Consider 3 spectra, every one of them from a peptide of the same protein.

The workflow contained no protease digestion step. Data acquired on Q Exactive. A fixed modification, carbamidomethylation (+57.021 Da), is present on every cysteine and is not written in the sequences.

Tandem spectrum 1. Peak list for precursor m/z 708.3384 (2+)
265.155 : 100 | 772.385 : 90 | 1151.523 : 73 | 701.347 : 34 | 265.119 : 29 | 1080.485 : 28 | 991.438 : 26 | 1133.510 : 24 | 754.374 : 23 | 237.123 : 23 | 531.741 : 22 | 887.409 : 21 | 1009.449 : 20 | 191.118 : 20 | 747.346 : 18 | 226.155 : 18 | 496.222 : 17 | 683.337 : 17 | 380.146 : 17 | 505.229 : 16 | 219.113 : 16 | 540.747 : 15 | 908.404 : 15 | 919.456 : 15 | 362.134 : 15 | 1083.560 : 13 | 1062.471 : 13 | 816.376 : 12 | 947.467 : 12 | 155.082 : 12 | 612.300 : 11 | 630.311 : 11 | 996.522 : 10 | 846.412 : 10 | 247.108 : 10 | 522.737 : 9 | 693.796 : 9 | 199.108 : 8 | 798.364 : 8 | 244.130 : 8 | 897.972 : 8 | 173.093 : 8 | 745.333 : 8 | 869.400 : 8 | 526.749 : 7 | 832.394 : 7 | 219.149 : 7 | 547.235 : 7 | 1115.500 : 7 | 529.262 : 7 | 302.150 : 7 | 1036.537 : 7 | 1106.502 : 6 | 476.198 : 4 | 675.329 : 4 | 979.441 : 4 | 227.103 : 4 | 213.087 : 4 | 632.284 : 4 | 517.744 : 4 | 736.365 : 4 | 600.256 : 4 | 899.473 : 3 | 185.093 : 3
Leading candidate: YTDPKSSETAAFV
Probability: 99%
Identified fragments: 155.082 -> TA-H2O internal | 173.093 -> TA internal | 185.093 -> DP-CO internal | 191.118 -> AF-CO internal | 213.087 -> DP internal | 219.113 -> AF internal | 226.155 -> PK internal | 237.123 -> a2 | 244.130 -> TAA internal | 247.108 -> b2-H2O | 265.119 -> b2 | 265.155 -> y2 | 362.134 -> b3-H2O | 380.146 -> b3 | 496.222 -> b9-H2O 2+ | 505.229 -> b9 2+ | 529.262 -> PKSSE internal | 531.741 -> b10-H2O 2+ | 540.747 -> b10 2+ | 630.311 -> PKSSET internal | 908.404 -> b8 | 991.438 -> b9-H2O | 1009.449 -> b9 | 1036.537 -> y10 | 1062.471 -> b10-H2O | 1080.485 -> b10 | 1133.510 -> b11-H2O | 1151.523 -> b11

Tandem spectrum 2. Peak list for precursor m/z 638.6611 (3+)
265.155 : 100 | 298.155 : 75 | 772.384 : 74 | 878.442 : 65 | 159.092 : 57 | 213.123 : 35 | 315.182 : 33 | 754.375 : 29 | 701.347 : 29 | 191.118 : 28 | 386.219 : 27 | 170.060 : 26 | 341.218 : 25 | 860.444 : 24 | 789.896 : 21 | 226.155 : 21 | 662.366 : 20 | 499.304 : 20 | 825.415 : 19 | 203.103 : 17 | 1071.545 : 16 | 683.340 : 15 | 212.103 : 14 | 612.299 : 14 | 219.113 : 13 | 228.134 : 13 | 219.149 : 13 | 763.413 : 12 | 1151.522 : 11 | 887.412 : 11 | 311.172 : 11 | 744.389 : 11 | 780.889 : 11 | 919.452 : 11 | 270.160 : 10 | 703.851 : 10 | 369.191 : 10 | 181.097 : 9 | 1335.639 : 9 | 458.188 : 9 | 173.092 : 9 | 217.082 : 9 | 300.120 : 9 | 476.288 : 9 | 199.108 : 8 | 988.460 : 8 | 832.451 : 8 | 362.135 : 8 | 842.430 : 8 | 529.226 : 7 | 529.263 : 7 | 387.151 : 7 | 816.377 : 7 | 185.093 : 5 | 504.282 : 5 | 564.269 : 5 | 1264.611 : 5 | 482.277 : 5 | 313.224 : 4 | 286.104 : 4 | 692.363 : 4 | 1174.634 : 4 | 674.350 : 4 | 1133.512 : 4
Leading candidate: WKALYTDPKSSETAAFV
Probability: 99%
Identified fragments: 159.092 -> imm W | 173.092 -> TA internal | 191.118 -> AF-CO internal | 217.082 -> TD internal | 219.113 -> AF internal | 226.155 -> PK internal | 265.155 -> y2 | 298.155 -> b2-NH3 | 313.224 -> KAL internal | 315.182 -> b2 | 369.191 -> b3-NH3 | 386.219 -> b3 | 476.288 -> KALY internal | 482.277 -> b4-NH3 | 499.304 -> b4 | 529.263 -> PKSSE internal | 662.366 -> b5 | 703.851 -> b12 2+ | 754.375 -> b13 2+ | 763.413 -> b6 | 780.889 -> b14-H2O 2+ | 789.896 -> b14 2+ | 825.415 -> b15 2+ | 878.442 -> b7

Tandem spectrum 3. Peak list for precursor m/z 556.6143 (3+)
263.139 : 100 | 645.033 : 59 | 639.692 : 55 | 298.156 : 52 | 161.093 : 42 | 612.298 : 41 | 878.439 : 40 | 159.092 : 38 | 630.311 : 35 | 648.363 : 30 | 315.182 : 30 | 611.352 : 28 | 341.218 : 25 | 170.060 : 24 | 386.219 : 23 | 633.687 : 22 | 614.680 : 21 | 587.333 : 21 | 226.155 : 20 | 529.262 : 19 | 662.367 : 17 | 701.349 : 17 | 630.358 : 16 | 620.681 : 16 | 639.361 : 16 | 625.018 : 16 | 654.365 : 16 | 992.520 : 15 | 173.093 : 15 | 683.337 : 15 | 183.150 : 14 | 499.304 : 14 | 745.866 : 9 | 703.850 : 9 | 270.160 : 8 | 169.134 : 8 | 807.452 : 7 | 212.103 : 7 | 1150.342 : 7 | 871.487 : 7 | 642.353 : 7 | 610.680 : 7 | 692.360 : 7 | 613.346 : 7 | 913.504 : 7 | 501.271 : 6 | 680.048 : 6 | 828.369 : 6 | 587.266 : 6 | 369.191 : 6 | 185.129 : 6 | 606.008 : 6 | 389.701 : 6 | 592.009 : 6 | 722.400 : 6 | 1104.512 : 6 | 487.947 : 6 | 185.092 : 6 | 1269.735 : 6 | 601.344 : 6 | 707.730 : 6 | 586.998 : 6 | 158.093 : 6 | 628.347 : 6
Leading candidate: WKALYTDPKSSETAA
Probability: 99%
Identified fragments: 158.093 -> b2 2+ | 159.092 -> imm W | 161.093 -> y2 | 298.156 -> b2-NH3 | 315.182 -> b2 | 369.191 -> b3-NH3 | 386.219 -> b3 | 499.304 -> b4 | 529.262 -> PKSSE internal | 630.311 -> PKSSET internal | 662.367 -> b5 | 703.850 -> b12 2+ | 745.866 -> b13-NH3 2+ | 878.439 -> b7

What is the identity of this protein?
Retinoid-inducible serine carboxypeptidase (Scpep1, Q920A5, Mus musculus).

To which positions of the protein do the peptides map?
WKALYTDPKSSETAA (399-413), WKALYTDPKSSETAAFV (399-415), YTDPKSSETAAFV (403-415).

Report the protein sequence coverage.
The coverage comes to 17 of 452 residues, or 4%.